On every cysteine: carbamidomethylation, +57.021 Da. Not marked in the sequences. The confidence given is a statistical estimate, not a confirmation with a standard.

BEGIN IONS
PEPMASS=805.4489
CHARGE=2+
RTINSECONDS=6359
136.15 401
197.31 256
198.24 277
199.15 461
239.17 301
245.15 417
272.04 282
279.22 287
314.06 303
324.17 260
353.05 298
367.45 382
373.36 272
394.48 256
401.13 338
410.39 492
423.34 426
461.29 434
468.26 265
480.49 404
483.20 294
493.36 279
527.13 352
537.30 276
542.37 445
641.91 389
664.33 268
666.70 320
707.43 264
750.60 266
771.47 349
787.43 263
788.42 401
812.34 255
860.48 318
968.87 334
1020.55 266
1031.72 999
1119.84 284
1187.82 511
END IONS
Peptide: [-17.0265]-QVLVGVSGGADSVGLLR (confidence 90%)
Molecular formula: C70H120N20O23; Calculated monoisotopic mass: 1608.8835 Da; Mass error: -0.2 ppm; Share of listed intensity explained: 21%; Cleavages seen: 5 of 16; Organism: Deinococcus radiodurans; Precursor neutral mass: 1608.883 Da; Residues the ladder does not order: Q1-L3, G8-R17
Fragment annotation: b3 (324.17), b4 (423.34), b5 (480.49), b7 (666.70), y11 (1031.72), y13 (1187.82)

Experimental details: The peptides come from proteins digested with trypsin. Frag. method: HCD. Fragment masses are of low resolution, good to about 0.5 m/z.